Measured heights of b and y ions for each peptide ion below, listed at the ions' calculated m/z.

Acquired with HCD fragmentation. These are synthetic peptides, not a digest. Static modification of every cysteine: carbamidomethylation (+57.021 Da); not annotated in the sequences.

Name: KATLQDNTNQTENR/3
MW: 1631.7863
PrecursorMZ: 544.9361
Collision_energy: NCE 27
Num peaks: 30
175.119 40 y1
200.139 60 b2
260.130 50 y4^2
271.668 40 b5^2
289.162 210 y2
301.187 70 b3
324.159 40 y5^2
381.180 70 y6^2
386.203 50 b7^2
414.271 140 b4
418.204 410 y3
431.704 60 y7^2
436.727 310 b8^2
488.726 10 y8^2
493.749 140 b9^2
519.252 999 y4
542.330 170 b5
557.778 170 b10^2
608.302 50 b11^2
610.269 20 y10^2
647.311 629 y5
657.357 180 b6
761.354 370 y6
771.400 280 b7
862.401 70 y7
872.447 220 b8
976.444 10 y8
986.490 130 b9
1091.471 30 y9
1114.549 20 b10

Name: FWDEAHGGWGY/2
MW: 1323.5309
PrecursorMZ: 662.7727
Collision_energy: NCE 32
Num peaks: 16
182.081 559 y1
239.103 340 y2
334.155 320 b2
425.182 180 y3
449.182 90 b3
539.225 60 y5
589.239 30 y10^2
676.284 330 y6
747.321 190 y7
843.342 50 b7
876.363 150 y8
900.363 140 b8
991.390 999 y9
1086.443 70 b9
1143.464 70 b10
1177.470 150 y10

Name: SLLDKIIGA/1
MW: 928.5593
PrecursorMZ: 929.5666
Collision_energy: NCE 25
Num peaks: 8
201.123 50 b2
429.234 170 b4
501.340 60 y5
557.329 270 b5
616.366 50 y6
670.413 999 b6
783.497 849 b7
840.519 170 b8

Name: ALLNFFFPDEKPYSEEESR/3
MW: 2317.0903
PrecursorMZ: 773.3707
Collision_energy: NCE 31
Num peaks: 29
175.119 30 y1
185.128 430 b2
262.151 110 y2
298.213 110 b3
391.194 40 y3
412.255 60 b4
498.717 70 y8^2
520.236 50 y4
559.324 80 b5
562.765 60 y9^2
627.286 120 y10^2
649.279 30 y5
684.799 50 y11^2
706.392 20 b6
733.326 989 y12^2
736.311 100 y6
806.860 589 y13^2
880.394 380 y14^2
899.374 60 y7
953.928 260 y15^2
996.427 999 y8
1010.950 300 y16^2
1067.492 190 y17^2
1124.522 100 y9
1253.564 90 y10
1368.591 60 y11
1465.644 360 y12
1612.713 70 y13
1759.781 10 y14

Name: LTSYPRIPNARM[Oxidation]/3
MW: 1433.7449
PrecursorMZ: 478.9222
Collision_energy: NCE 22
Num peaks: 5
215.139 120 b2
485.766 180 y8^2
567.298 80 y9^2
610.814 999 y10^2
661.338 380 y11^2

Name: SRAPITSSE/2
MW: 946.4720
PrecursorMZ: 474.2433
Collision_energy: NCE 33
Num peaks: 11
148.060 999 y1
206.619 50 b4^2
235.092 909 y2
244.140 130 b2
313.685 80 b6^2
315.178 210 b3
322.124 100 y3
525.314 769 b5
626.362 599 b6
713.394 370 b7
800.426 170 b8

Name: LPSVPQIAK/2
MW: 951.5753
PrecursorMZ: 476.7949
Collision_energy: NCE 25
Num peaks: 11
147.113 10 y1
211.144 80 b2
218.150 10 y2
278.676 10 y5^2
298.176 20 b3
397.245 30 b4
420.253 999 y8^2
556.345 190 y5
655.414 30 y6
742.446 200 y7
839.499 80 y8

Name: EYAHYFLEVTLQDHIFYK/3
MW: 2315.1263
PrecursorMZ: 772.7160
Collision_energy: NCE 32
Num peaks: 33
147.113 799 y1
293.113 240 b2
310.176 609 y2
354.197 70 y5^2
457.245 659 y3
475.740 90 y7^2
501.209 400 b4
527.237 210 b8^2
532.282 240 y8^2
570.329 350 y4
582.806 200 y9^2
627.295 200 b10^2
664.273 370 b5
707.388 470 y5
753.404 70 y12^2
811.341 490 b6
822.414 739 y6
826.938 190 y13^2
873.910 230 b14^2
908.469 290 y14^2
924.425 579 b7
930.452 210 b15^2
950.473 959 y7
976.999 90 y15^2
1003.986 110 b16^2
1053.468 999 b8
1063.557 679 y8
1085.518 70 b17^2
1152.536 380 b9
1164.605 659 y9
1253.584 90 b10
1263.673 100 y10
1392.716 90 y11

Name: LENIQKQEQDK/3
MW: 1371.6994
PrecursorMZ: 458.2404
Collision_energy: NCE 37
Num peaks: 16
147.113 589 y1
243.134 659 b2
262.140 669 y2
357.177 340 b3
388.201 100 y6^2
390.198 330 y3
452.230 100 y7^2
470.261 40 b4
508.772 150 y8^2
519.241 599 y4
565.794 130 y9^2
613.804 30 b10^2
647.299 699 y5
775.394 999 y6
903.453 460 y7
1016.537 130 y8